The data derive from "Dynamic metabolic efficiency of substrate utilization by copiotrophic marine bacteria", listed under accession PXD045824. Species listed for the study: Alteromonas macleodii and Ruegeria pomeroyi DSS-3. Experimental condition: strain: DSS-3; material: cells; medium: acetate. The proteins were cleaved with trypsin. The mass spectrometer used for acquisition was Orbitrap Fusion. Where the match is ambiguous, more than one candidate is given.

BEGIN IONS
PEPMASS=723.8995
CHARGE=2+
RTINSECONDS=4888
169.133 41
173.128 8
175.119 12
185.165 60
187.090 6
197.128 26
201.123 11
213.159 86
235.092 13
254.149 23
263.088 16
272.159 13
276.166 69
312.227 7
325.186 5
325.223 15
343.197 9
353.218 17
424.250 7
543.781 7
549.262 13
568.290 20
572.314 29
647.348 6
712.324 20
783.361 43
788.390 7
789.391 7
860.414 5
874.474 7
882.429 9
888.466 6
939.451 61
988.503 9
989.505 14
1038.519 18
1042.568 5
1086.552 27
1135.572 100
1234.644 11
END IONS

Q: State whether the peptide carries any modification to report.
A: No modifications to list.

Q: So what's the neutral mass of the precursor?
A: Using (m/z − 1.00728) × 2, the mass is 1445.784 Da.

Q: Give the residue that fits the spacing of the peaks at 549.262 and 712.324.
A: The gap comes to 163.062. The residue that fits is tyrosine (Y), residue mass 163.063.

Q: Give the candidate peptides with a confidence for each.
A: VIVPVGVAYGTDTR
Reliability: 99%
Other contenders: none found

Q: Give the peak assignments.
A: {"internal-VP-CO": 169.13, "y1": 175.12, "a2": 185.17, "internal-VP": 197.13, "b2": 213.16, "internal-PVG": 254.15, "y2": 276.17, "b3": 312.23, "internal-VPVG": 353.22, "y5": 549.26, "y11(2+)": 568.29, "y6": 712.32, "y7": 783.36, "y8": 882.43, "y9": 939.45, "y10": 1038.52, "y11": 1135.57, "y12": 1234.64}
Likely co-fragmented peptide: SLAALTVTDPASAAR (2+), giving b2 201.12, b3 272.16, b4 343.20, y6 572.31, y8 788.39, y10 988.50